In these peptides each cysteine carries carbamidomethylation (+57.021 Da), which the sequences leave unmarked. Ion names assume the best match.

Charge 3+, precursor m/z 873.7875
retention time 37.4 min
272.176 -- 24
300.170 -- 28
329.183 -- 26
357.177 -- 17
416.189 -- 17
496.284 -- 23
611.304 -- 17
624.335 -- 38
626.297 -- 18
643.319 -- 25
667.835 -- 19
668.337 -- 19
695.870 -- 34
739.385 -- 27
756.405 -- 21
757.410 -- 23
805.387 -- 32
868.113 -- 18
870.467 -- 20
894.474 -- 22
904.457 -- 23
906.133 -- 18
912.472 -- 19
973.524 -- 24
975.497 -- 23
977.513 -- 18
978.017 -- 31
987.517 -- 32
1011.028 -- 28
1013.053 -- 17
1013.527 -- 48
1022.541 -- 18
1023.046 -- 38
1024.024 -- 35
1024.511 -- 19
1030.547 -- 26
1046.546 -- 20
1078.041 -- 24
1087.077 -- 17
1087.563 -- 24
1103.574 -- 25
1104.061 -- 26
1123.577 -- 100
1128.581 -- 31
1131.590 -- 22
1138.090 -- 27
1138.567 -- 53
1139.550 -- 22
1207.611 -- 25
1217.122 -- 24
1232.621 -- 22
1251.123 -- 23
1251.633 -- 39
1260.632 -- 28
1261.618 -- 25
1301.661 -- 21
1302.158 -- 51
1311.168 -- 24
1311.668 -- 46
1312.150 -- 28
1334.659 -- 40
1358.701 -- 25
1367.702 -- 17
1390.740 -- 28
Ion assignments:
1030.55: y(9)+
1131.59: y(10)+ +T
1232.62: y(11)+ +T
975.50: y(18)++
1011.03: y(19)++ +A
1046.55: y(20)++ +A
1103.57: y(21)++ +N
1013.53: y(9)-NH3+
1251.12: y(24)-NH3++
739.39: b(8)-H2O+
868.11: prec-NH3+++
1251.63: y(24)-NH3++ 13C
Possible sequences:
1. TALQNAASVSSLMLTTEAMVAERPK (0.90)
Monoisotopic mass: 2618.3408 Da
Explained intensity: 18%
Bond coverage: 7 of 24
From protein: Chaperonin GroEL 2 (groEL2, Q1D2S1)
Protein positions: 500-524
Neutral mass: 2618.341 Da
Residues the ladder does not order: T1-Q4, S8-L14, E17-K25

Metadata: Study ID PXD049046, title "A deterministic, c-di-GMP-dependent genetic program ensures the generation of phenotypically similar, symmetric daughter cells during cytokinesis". The sample is from Myxococcus xanthus. Sample conditions: material: cells; treatment: biotin 100 µM and cephalexin 35 µg/ml; time: 4 h; medium: 1% CTT liquid medium; extract: streptavidin enrichment of biotinylated proteins, on-bead tryptic digest. The protease used was trypsin. Mass spectrometer Orbitrap Exploris 480, fragmentation HCD.